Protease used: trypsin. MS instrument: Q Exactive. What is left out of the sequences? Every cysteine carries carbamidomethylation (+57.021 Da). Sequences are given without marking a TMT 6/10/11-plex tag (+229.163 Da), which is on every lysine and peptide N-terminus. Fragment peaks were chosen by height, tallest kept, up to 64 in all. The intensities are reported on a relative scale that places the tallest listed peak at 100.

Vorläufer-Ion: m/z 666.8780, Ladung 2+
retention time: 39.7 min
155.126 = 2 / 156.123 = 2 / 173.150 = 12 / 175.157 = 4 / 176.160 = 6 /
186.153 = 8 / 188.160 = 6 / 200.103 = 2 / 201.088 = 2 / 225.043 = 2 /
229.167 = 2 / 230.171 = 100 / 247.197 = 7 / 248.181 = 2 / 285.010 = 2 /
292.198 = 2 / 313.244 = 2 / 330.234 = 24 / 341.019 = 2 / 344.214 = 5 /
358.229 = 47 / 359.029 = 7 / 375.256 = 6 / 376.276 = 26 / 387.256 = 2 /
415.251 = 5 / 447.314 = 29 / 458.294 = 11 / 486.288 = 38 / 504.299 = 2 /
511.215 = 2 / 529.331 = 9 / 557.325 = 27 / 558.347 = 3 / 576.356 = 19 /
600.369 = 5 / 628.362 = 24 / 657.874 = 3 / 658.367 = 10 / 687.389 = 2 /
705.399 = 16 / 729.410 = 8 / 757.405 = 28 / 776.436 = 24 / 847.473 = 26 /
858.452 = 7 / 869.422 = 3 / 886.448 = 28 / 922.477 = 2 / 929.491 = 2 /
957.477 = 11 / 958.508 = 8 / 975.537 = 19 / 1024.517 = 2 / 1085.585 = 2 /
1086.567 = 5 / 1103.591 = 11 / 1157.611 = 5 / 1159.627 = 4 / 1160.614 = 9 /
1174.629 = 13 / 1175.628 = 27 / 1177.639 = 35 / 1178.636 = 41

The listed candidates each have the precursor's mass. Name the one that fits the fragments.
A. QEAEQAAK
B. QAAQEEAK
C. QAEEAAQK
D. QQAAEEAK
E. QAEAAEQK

Choose D, QQAAEEAK.

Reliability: 99%
Fragment assignments:
internal QA	200.10
internal AE	201.09
whole tag	230.17
a(1)	330.23
b(1)	358.23
y(1)	376.28
y(2)	447.31
a(2)	458.29
b(2)	486.29
a(3)	529.33
b(3)	557.33
y(3)-H2O	558.35
y(3)	576.36
a(4)	600.37
b(4)	628.36
precursor-H2O++	657.87
precursor-NH3++	658.37
y(4)-H2O	687.39
y(4)	705.40
a(5)	729.41
b(5)	757.41
y(5)	776.44
y(6)	847.47
a(6)	858.45
b(6)-NH3	869.42
b(6)	886.45
a(7)	929.49
b(7)	957.48
y(7)-NH3	958.51
y(7)	975.54